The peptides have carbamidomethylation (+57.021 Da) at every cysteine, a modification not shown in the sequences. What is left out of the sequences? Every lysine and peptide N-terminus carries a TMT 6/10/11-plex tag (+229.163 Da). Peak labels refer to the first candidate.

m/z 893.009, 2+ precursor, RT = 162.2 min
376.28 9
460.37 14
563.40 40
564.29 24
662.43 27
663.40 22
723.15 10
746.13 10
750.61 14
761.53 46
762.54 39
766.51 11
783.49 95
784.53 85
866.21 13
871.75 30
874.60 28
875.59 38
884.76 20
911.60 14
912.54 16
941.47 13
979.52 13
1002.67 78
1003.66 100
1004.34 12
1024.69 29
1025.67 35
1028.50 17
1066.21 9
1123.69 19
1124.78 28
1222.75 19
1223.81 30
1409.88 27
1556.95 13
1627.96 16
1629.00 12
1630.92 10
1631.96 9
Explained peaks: 460.37 (y4+) | 783.49 (y7+ +PPE) | 911.60 (y8+ +Q) | 1024.69 (y9+ +L) | 1123.69 (y10+ +V) | 1222.75 (y11+ +V) | 563.40 (b3+ +FGE) | 662.43 (b4+ +V) | 761.53 (b5+ +V) | 874.60 (b6+ +L) | 1002.67 (b7+ +Q) | 766.51 (y7-NH3+)
Putative peptide: FGEVVLQPPELTAR
Chance of being right: 0.90
Modified residues: only the fixed ones; Share of listed intensity explained: 38%; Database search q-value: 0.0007; Protein match: Coiled-coil domain-containing protein 137 (CCDC137, Q6PK04); Residues: 198-211; Observed mass: 1784.003 Da; Order not fixed by the main ion series: F1-E3, P8-E10, L11-R14

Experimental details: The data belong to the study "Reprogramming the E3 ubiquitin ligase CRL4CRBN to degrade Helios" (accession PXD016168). The sample analysed here came from Homo sapiens. Recorded for this sample: run type: fraction series; strain: Jurkat; material: cells; health: T-cell acute lymphoblastic leukemia cell line; time: 4 hours; tmt channels: vehicle (DMSO) x3, ALV1 1 µM, ALV2 1 µM; fraction: 17. Digest: trypsin. Instrument: Orbitrap Fusion Lumos (fragmentation by CID). Fragments were measured at unit resolution, so match them within 0.5 m/z.